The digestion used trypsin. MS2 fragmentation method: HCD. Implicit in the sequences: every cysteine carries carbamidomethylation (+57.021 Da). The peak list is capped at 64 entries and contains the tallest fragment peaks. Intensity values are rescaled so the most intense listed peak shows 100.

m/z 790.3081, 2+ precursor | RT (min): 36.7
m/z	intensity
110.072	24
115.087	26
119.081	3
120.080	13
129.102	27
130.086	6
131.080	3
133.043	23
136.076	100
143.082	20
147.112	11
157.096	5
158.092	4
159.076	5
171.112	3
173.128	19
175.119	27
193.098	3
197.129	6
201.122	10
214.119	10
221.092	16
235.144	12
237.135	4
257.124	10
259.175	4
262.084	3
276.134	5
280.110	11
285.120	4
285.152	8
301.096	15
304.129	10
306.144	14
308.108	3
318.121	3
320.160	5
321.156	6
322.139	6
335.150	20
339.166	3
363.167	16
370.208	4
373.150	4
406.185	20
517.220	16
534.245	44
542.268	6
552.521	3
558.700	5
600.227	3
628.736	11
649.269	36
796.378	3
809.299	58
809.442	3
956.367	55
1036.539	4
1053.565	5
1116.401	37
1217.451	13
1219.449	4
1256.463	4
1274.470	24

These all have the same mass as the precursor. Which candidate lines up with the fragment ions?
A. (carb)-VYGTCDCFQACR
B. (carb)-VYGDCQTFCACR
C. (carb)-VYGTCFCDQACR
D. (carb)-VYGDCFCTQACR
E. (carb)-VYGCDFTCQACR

(carb)-VYGTCFCDQACR, labeled C.

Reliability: very strong
Interpreted peaks: 115.087 -> a1, 120.080 -> Imm-F, 131.080 -> internal GT-CO, 133.043 -> Imm-C(cam), 136.076 -> Imm-Y, 143.082 -> b1, 158.092 -> y1-NH3, 159.076 -> internal GT, 175.119 -> y1, 193.098 -> internal YG-CO, 221.092 -> internal YG, 262.084 -> internal TC, 280.110 -> internal CF-CO, 304.129 -> internal YGT-H2O, 306.144 -> b2, 308.108 -> internal CF, 318.121 -> y2-NH3, 322.139 -> internal YGT, 335.150 -> y2, 363.167 -> b3, 406.185 -> y3, 517.220 -> y4-NH3, 534.245 -> y4, 558.700 -> y8++, 600.227 -> y9-H2O++, 628.736 -> y10-H2O++, 649.269 -> y5, 809.299 -> y6, 956.367 -> y7, 1116.401 -> y8, 1217.451 -> y9, 1256.463 -> y10-H2O, 1274.470 -> y10